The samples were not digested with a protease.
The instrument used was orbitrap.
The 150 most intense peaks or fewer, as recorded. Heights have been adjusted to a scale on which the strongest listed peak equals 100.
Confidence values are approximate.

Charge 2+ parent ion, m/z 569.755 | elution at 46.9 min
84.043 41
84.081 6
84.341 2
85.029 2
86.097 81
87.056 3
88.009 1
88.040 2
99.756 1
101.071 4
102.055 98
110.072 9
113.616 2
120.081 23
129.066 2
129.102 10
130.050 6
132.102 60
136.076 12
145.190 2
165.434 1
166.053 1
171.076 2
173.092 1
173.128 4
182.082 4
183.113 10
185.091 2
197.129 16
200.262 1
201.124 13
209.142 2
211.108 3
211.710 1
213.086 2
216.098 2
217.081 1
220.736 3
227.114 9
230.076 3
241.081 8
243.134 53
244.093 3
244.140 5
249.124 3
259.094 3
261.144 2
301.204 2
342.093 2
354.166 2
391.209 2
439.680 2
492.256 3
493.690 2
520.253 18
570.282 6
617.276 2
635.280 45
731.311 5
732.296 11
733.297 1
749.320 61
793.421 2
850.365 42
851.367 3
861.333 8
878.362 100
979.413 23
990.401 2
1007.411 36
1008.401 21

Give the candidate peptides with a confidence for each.
1. SRFEDNEEL (prob. 0.99)

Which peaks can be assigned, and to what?
b7 (878.36) | immonium E (102.06) | immonium L/I (86.10) | b6 (749.32) | y1 (132.10) | y2-H2O (243.13) | b5 (635.28) | a7 (850.37) | immonium E-H2O (84.04) | b8 (1007.41) | a8 (979.41) | immonium F (120.08) | b4 (520.25) | b6-NH3 (732.30) | b2-NH3 (227.11) | int(EE-H2O) (241.08) | b7-NH3 (861.33) | y2-H2O isotope (244.14) | b6-H2O (731.31) | int(EE) (259.09) | int(NE) (244.09) | a7 isotope (851.37) | int(DN) (230.08) | immonium N (87.06) | a4 (492.26) | b3 (391.21) | immonium D (88.04) | b5-H2O (617.28) | int(NE-CO) (216.10) | b7++ (439.68) | y2 (261.14) | b6-NH3 isotope (733.30)